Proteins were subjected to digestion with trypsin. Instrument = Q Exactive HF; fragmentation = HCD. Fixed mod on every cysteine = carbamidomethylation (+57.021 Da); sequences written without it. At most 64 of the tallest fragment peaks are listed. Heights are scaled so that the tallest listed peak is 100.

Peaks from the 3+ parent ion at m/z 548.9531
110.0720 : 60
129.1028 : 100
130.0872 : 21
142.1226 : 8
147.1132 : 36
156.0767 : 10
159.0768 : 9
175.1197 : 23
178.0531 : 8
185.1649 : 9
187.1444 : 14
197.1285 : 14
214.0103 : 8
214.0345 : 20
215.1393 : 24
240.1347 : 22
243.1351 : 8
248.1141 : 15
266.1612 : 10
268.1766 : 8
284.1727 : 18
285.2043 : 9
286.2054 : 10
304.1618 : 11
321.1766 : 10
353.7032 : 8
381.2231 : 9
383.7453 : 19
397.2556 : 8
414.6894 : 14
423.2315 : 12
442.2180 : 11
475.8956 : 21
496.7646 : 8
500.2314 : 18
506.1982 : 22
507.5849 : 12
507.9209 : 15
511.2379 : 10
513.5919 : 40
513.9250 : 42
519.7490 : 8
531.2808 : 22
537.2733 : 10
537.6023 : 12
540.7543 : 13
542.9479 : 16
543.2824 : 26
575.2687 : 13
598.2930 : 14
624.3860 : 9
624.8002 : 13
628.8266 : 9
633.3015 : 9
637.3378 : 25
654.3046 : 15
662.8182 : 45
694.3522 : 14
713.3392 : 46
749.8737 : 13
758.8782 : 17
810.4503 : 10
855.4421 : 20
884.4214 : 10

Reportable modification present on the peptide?
Modifications to report: none.

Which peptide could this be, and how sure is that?
1. KENPTEANHQVLHK - 0.99

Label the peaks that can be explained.
* 110.07 = imm H
* 129.10 = y1-H2O
* 130.09 = y1-NH3
* 147.11 = y1
* 240.13 = b2-H2O
* 266.16 = y2-H2O
* 284.17 = y2
* 381.22 = y6++
* 397.26 = y3
* 511.24 = b9++
* 542.95 = p-H2O+++
* 543.28 = p-NH3+++
* 575.27 = b10++
* 624.39 = y5
* 624.80 = b11++
* 628.83 = y11-NH3++
* 637.34 = y11++
* 694.35 = y12++
* 749.87 = b13++
* 758.88 = y13++
* 884.42 = b8

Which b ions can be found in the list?
b8, b9, b10, b11 and b13.

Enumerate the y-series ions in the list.
y1, y2, y3, y5, y6, y11, y12 and y13.

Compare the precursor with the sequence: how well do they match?
Against the calculated m/z of 548.9533, the error is -0.3 ppm.

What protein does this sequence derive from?
Importin-4 isoform X1 (ipo4, A0AC58IRC5), residues 747 to 760.